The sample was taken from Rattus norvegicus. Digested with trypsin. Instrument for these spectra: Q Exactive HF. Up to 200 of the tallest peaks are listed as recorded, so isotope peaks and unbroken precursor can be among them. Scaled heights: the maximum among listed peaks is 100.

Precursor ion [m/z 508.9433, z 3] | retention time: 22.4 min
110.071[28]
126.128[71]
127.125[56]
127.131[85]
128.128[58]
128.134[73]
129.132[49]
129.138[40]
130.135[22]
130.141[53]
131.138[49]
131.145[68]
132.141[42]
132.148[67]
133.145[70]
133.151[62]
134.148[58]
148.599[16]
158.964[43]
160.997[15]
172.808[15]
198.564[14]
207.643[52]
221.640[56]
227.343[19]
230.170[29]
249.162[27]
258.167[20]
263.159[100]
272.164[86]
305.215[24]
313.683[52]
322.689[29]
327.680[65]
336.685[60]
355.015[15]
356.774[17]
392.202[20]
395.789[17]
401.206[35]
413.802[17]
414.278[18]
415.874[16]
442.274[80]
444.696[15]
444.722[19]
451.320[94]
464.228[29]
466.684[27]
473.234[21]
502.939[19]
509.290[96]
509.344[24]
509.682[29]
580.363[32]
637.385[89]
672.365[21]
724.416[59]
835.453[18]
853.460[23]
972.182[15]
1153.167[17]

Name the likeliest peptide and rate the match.
[+304.2071]-HTEESGEK[+304.2071]
Confidence: very strong
Other candidates: none

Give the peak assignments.
110.071 [imm. H] | 126.128 [reporter ion] | 127.125 [reporter ion] | 127.131 [reporter ion] | 128.128 [reporter ion] | 128.134 [reporter ion] | 129.132 [reporter ion] | 129.138 [reporter ion] | 130.135 [reporter ion] | 130.141 [reporter ion] | 131.138 [reporter ion] | 131.145 [reporter ion] | 132.141 [reporter ion] | 132.148 [reporter ion] | 133.145 [reporter ion] | 133.151 [reporter ion] | 134.148 [reporter ion] | 221.640 [b1++] | 263.159 [b2-H2O++] | 272.164 [b2++] | 305.215 [intact tag] | 327.680 [b3-H2O++] | 336.685 [b3++] | 392.202 [b4-H2O++] | 401.206 [b4++] | 414.278 [a1+] | 442.274 [b1+] | 444.722 [b5++] | 451.320 [y1+] | 464.228 [b6-H2O++] | 473.234 [b6++] | 502.939 [prec-H2O+++] | 580.363 [y2+] | 637.385 [y3+] | 672.365 [b3+] | 724.416 [y4+] | 835.453 [y5-H2O+] | 853.460 [y5+]

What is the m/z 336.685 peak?
m/z 336.685 represents b3++, namely the first 3 residues (HTE), charge 2+.

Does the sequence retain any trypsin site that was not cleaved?
No.